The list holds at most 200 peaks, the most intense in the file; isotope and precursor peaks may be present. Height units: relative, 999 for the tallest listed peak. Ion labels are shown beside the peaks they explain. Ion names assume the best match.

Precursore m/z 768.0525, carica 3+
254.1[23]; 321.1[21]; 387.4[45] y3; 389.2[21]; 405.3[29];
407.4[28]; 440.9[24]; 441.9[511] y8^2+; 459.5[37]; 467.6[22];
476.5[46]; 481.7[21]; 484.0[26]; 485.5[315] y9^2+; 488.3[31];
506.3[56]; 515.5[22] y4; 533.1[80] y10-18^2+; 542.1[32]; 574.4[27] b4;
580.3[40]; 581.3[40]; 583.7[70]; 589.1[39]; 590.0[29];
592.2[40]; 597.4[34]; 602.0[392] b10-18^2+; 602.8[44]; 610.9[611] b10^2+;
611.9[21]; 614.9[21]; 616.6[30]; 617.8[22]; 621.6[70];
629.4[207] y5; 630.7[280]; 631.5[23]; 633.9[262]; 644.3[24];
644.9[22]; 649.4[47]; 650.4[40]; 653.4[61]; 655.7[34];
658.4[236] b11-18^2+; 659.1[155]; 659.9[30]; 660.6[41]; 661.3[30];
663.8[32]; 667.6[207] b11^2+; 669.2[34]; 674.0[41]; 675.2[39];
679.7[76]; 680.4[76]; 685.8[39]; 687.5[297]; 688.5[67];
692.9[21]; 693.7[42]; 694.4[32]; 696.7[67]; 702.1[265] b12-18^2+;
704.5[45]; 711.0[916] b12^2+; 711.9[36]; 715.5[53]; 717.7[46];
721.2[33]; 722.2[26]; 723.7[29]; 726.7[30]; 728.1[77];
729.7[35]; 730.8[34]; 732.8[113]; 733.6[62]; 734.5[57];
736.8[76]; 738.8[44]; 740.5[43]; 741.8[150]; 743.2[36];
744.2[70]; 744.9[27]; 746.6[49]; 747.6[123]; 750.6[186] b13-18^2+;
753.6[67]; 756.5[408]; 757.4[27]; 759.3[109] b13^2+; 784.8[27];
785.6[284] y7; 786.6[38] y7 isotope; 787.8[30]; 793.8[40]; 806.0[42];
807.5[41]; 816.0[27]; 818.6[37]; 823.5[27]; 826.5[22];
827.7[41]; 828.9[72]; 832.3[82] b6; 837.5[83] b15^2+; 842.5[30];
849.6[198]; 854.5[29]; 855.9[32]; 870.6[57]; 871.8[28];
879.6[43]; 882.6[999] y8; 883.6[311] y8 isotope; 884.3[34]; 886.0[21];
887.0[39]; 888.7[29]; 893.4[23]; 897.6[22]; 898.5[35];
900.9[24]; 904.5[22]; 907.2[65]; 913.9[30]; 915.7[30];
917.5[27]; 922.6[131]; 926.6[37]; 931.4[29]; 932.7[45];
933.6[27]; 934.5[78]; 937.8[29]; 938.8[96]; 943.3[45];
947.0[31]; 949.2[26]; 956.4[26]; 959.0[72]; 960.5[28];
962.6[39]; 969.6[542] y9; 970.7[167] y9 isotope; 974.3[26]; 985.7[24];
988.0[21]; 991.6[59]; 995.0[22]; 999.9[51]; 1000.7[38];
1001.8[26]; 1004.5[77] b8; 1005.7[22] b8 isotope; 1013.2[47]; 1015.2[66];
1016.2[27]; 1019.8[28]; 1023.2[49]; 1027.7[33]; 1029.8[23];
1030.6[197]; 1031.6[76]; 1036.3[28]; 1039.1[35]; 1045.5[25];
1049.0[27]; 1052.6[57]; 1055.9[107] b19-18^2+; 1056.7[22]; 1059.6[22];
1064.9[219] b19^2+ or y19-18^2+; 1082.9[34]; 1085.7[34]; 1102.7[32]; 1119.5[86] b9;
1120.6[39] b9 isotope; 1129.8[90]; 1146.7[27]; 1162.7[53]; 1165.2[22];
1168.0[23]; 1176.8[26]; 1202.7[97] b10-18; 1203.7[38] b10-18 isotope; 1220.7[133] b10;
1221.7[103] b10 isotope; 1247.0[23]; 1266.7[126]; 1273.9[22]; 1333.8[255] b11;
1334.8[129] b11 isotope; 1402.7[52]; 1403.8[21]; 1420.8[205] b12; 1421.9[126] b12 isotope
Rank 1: [Carbamidomethyl]-VFNREEGDDTLSPGVNQLVR
P(correct): 45%
Other candidates: VFNREE[Carbamidomethyl]GDDTLSPGVNQLVR 5%; VFNREEGD[Carbamidomethyl]DTLSPGVNQLVR 5%
Neutral mass: 2301.136 Da

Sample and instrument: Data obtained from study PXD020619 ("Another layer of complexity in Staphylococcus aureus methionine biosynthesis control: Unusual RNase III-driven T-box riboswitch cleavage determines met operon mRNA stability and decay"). The sample is from Staphylococcus aureus subsp. aureus str. Newman. Sample details: strain: Newman; material: cells; medium: chemically defined medium without methionine; treatment: methionine addition after methionine deprivation; dose: 10 mM methionine; time: 240 min after methionine addition; method: Orbitrap Elite, label-free. Digestion: trypsin. For these spectra the fragmentation method was CID. MS2 resolution: low (0.5 m/z tolerance).